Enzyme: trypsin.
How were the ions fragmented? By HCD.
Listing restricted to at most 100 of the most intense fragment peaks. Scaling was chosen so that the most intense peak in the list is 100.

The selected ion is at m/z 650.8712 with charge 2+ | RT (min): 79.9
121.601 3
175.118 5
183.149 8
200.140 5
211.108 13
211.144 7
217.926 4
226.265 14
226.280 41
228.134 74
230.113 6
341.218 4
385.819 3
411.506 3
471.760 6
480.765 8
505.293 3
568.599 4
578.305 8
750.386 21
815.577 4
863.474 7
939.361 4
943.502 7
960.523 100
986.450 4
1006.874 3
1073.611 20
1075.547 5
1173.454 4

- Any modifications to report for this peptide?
  No modifications to list.

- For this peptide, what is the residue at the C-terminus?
  It is arginine (R).

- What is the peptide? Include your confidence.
  VQLPLTAFQQR (99%)

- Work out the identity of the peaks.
  960.523: y8
228.134: b2
750.386: y6
1073.611: y9
211.108: b2-NH3
480.765: y8++
183.149: int(LP-CO)
578.305: y4
211.144: int(LP)
943.502: y8-NH3
863.474: y7
471.760: y8-H2O++
175.118: y1
200.140: a2
341.218: b3

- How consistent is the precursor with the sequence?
  Since the calculated m/z is 650.8722, the error works out to -1.6 ppm.